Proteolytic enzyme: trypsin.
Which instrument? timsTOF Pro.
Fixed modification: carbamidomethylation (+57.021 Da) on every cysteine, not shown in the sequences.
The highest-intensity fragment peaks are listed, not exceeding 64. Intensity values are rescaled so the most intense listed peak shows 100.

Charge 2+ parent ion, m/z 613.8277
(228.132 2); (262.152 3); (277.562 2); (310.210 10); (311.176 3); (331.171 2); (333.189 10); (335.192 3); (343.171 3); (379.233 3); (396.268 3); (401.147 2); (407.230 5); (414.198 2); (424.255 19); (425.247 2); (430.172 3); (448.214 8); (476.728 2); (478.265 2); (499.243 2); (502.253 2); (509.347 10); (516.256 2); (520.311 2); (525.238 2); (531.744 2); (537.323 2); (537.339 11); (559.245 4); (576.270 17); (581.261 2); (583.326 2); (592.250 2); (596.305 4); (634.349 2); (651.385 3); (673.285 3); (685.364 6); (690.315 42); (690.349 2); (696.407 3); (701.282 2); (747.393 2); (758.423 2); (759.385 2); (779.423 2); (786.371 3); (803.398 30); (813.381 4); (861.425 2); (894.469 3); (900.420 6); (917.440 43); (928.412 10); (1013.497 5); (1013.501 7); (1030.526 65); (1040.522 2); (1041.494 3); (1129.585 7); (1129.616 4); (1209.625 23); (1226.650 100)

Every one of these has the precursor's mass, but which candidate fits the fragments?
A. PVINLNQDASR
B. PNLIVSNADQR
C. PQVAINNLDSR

Option A. How many b and y ions does each candidate match? 14 for A, 3 for B and 2 for C.

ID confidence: almost certain, 99%
Marked peaks:
228.13  int IN
262.15  y2+
310.21  b3+
333.19  y3+
407.23  b4-NH3+
424.26  b4+
448.21  y4+
509.35  a5+
520.31  b5-NH3+
537.34  b5+
559.25  y5-NH3+
576.27  y5+
634.35  b6-NH3+
651.39  b6+
673.29  y6-NH3+
690.32  y6+
786.37  y7-NH3+
803.40  y7+
894.47  b8+
900.42  y8-NH3+
917.44  y8+
1013.50  y9-NH3+
1030.53  y9+
1129.59  y10+
1226.65  prec+